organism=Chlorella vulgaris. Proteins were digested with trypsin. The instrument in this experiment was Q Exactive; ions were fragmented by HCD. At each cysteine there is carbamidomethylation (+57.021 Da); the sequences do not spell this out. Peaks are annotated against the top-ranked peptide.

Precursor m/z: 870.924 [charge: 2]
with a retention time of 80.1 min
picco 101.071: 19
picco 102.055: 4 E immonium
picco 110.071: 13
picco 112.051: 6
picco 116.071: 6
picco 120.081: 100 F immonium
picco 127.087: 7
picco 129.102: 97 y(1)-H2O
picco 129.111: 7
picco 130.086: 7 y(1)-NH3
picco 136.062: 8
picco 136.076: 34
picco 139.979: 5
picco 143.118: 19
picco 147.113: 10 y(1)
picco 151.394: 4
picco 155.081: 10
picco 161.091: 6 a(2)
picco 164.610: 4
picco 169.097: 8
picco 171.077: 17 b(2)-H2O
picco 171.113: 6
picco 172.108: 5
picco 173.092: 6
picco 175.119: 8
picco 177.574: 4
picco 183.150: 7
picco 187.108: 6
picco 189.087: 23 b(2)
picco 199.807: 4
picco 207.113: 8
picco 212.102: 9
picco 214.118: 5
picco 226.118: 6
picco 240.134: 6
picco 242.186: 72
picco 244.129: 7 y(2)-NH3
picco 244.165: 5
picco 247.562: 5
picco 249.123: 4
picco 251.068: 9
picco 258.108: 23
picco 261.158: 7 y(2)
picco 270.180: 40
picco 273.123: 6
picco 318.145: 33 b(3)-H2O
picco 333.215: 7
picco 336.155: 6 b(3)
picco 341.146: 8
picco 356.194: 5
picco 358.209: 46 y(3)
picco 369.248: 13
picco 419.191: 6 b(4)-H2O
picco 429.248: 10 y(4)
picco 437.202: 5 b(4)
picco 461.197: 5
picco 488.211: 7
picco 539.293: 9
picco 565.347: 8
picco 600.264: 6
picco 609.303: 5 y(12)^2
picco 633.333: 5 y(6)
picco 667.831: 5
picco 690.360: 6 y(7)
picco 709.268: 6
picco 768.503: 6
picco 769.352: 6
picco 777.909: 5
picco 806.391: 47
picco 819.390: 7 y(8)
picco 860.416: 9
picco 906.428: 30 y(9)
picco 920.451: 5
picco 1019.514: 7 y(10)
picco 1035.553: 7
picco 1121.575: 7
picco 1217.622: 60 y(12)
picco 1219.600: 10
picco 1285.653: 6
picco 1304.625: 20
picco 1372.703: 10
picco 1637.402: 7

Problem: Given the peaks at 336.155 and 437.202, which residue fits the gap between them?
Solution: Gap 101.047: threonine (T), residue mass 101.048.

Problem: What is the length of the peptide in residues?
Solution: Peptide length = 17 residues.

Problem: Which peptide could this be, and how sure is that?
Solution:
1. TSFTSPTLSEGGFAPNK [99%]

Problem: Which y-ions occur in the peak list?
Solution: y1, y2, y3, y4, y6, y7, y8, y9, y10 and y12.

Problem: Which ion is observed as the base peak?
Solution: m/z 120.081 represents F immonium, namely the immonium ion of phenylalanine.

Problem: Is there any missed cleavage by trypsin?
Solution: None were missed.

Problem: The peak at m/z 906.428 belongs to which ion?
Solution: The peak at m/z 906.428 is assigned to y(9), which represents the last 9 residues (SEGGFAPNK), charge 1+.